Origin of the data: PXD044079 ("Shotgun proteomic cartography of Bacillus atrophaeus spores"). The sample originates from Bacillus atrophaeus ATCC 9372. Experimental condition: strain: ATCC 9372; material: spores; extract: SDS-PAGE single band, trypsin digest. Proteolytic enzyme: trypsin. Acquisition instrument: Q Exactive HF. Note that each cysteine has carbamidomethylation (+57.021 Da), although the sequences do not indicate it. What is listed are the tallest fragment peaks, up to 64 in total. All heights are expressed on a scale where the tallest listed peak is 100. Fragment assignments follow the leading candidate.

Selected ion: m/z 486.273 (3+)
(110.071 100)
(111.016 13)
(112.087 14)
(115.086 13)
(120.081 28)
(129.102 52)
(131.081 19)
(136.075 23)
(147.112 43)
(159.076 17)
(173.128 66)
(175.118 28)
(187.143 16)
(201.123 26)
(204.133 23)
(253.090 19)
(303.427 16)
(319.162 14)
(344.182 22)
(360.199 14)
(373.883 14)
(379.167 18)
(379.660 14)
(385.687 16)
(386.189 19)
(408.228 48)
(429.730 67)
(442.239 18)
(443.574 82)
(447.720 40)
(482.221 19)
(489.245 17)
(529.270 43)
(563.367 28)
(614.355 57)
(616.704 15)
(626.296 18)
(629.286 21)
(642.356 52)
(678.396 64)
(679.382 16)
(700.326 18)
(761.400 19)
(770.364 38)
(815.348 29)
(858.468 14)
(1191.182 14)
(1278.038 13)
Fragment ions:
mz,ion
147.112,y1
563.367,y4
678.396,y5
408.228,y6 2+
442.239,b4
529.270,b5
642.356,b6
447.720,b8 2+
129.102,y1-H2O
120.081,b2-NH3 2+
761.400,b7-H2O
110.071,H immonium
112.087,R-NH3 immonium
Call: RVGESIHDIFRK
Confidence in the match: high, 99%
Not ruled out: none in contention
PTMs: none | Matched intensity: 39% | Backbone bonds with an ion: 6 of 11 | From protein: Ribonuclease J (rnj, A0ABM5LVU7) | Location: 210-221 | Taxon: Bacillus atrophaeus | Measured neutral mass: 1455.797 Da | Order not shown by the fragments: R1-E4, I9-R11